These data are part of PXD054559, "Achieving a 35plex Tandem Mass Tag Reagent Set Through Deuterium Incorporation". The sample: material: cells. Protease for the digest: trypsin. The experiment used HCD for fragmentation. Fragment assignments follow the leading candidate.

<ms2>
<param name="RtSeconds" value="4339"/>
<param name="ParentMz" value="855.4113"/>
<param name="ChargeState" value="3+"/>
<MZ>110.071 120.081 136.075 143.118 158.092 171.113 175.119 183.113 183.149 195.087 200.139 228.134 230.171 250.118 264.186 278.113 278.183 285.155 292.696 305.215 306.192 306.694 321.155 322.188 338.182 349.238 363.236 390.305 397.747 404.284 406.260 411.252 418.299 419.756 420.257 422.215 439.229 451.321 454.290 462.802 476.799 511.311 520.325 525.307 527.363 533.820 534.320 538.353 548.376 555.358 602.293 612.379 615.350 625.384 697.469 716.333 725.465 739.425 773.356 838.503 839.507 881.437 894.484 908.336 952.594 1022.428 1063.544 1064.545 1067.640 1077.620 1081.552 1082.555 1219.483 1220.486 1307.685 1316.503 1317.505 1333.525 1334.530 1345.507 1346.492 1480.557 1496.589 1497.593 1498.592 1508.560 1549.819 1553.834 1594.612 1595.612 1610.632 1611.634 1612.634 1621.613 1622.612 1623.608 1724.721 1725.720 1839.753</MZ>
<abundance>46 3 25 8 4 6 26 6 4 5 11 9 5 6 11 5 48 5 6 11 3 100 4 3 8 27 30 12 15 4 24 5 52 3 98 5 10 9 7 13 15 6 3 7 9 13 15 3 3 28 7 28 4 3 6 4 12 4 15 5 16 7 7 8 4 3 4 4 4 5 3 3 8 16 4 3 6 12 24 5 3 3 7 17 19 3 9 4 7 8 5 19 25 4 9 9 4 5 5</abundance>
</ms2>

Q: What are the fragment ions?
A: 110.07: Imm-H, 136.08: Imm-Y, 143.12: internal GL-CO, 158.09: y1-NH3, 171.11: internal GL, 175.12: y1, 195.09: internal HG, 200.14: internal LN-CO, 228.13: internal LN, 250.12: internal NY-CO, 278.11: internal NY, 278.18: b2 2+, 285.16: internal GLN, 305.22: tag ion, 306.69: b3 2+, 321.16: y2-NH3, 338.18: y2, 363.24: b4 2+, 390.31: a1, 411.25: b5-H2O 2+, 418.30: b1, 420.26: b5 2+, 422.22: internal HGLN, 439.23: y3, 476.80: b6 2+, 525.31: b7-NH3 2+, 527.36: a2, 533.82: b7 2+, 534.32: b7 2+ 13C, 555.36: b2, 602.29: y4, 612.38: b3, 615.35: b8 2+, 697.47: a4, 716.33: y5, 725.47: b4, 773.36: y6, 839.51: b5, 952.59: b6, 1595.61: y13-NH3, 1612.63: y13, 1725.72: y14

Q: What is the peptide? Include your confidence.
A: [+304.2071]-LHGLNINYNCEICGNYTYR [0.90]

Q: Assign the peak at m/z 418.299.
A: You are looking at b1 at m/z 418.299, which corresponds to the first residue (L), charge 1+.